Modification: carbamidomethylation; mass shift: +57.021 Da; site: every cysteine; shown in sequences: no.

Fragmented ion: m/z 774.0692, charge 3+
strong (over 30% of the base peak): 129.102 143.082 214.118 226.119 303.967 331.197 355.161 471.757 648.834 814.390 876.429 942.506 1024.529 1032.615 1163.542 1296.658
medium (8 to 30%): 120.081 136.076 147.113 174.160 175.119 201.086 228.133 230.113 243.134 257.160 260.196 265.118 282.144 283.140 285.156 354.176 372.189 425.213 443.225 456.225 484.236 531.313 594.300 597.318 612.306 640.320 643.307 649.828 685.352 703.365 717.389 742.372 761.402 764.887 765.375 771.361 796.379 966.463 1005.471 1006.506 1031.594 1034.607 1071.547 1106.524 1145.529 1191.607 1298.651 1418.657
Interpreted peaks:
| m/z | ion |
|---|---|
| 129.102 | y1-18 |
| 147.113 | y1 |
| 201.086 | b2 |
| 282.144 | b3-18 |
| 331.197 | y3 |
| 355.161 | PQE internal |
| 456.225 | b8^2+ |
| 471.757 | y8^2+ |
| 484.236 | KEEP internal |
| 531.313 | y5 |
| 640.320 | y11-17^2+ |
| 648.834 | y11^2+ |
| 685.352 | b6 |
| 717.389 | y6 |
| 796.379 | b7-18 |
| 814.390 | b7 |
| 942.506 | y8 |
| 1006.506 | b9-18 |
| 1024.529 | b9 |
| 1071.547 | y9 |
| 1296.658 | y11 |
Plausible peptides:
#1 EAVQKEEPIPQEPQWSLPSK 99%
Cleavages seen: 11 of 19; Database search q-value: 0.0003; Protein: MAP7 domain-containing protein 1 (MAP7D1, Q3KQU3); Position in protein: 759-778; Taxon: Homo sapiens; Observed mass: 2319.186 Da; Order not shown by the fragments: E1-A2, V3-E6, P10-Q11, P13-Q14, S16-L17, P18-S19
Further peaks fit a co-eluting peptide: AAAASAAEAGIATTGTEDSDDALLK (3+), giving b2 143.082, b3 214.118, y2 260.196, b4 285.156, b5 372.189, b6 443.225, b8 643.307, y7 761.402, b10 771.361, y8 876.429, y9 1005.471, y10 1106.524, y11 1163.542

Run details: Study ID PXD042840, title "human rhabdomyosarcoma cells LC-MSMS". Sample species: Homo sapiens. Recorded for this sample: strain: RD cell line; EV-A71 strain H; material: cells; medium: DMEM with 2% FBS; treatment: EV-A71 infection + vehicle (PBS); dose: MOI 0.01; time: 24 h. Protein digestion was performed with trypsin. Mass spectrometer Q Exactive HF, fragmentation HCD.